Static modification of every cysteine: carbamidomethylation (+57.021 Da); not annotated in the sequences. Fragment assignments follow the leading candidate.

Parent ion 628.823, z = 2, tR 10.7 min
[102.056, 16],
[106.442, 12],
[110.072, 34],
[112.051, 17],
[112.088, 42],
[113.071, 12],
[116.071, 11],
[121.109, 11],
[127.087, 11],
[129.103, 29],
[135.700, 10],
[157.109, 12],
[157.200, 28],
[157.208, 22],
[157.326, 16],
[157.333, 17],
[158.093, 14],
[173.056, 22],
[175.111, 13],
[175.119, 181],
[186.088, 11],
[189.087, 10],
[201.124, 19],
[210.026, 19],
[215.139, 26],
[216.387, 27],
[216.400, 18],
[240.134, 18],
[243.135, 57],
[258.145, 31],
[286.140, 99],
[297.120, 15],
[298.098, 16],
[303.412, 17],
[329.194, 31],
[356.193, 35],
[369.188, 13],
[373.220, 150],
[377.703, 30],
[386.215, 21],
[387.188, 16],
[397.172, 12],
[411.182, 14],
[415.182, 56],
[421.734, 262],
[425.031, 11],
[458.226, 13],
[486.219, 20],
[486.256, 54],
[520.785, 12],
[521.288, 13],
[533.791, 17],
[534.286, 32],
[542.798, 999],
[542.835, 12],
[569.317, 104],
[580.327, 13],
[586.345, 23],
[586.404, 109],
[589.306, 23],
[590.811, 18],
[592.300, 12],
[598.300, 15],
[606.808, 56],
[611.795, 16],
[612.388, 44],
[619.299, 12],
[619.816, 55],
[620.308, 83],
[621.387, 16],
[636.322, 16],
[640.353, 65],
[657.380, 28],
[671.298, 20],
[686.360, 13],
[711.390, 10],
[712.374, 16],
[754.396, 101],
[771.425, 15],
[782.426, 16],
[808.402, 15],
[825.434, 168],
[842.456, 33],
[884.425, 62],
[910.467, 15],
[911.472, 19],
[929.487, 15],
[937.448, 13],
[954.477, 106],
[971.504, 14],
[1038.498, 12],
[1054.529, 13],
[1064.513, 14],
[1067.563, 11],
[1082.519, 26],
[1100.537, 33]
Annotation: y1 = 175.119, y3 = 373.220, y5 = 586.345, y6 = 657.380, y6^2+ = 329.194, y7 = 771.425, y7^2+ = 386.215, y8 = 842.456, y8^2+ = 421.734, y9 = 971.504, y9^2+ = 486.256, y10^2+ = 542.798, b2 = 173.056, b3 = 286.140, b4 = 415.182, b5 = 486.219, b7 = 671.298, b9 = 884.425, b11 = 1082.519, y1-18 = 157.109, y1-17 = 158.093, y3-17 = 356.193, y5-17 = 569.317, y6-17 = 640.353, y7-17 = 754.396, y7-17^2+ = 377.703, y8-17 = 825.434, y9-17 = 954.477, y10-17 = 1067.563, y10-18^2+ = 533.791, y10-17^2+ = 534.286, b4-18 = 397.172, b11-18 = 1064.513, a3 = 258.145, a4 = 387.188, a5 = 458.226, a11 = 1054.529, precursor-18^2+ = 619.816, precursor-17^2+ = 620.308, int AN = 186.088, int IE-28 = 215.139, int IE = 243.135, imm(E) = 102.056, imm(R-17) = 112.088
Best candidate: GDIEANAGRPTR (prob. 0.99)
Molecular formula: C50H85N19O19 | Share of listed intensity explained: 76% | Cleavages seen: 8 of 11 | Protein: Urease subunit beta (ureB, A0A0S4KYM1) | Position in protein: 41-52 | Protein's organism: Candidatus Nitrospira | Precursor neutral mass: 1255.631 Da | Specificity: one end was not made by the enzyme

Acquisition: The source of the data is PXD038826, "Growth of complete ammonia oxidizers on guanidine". Organism(s): Candidatus Nitrospira inopinata. Proteins were proteolysed with trypsin. Spectra were recorded on Q Exactive HF using HCD fragmentation.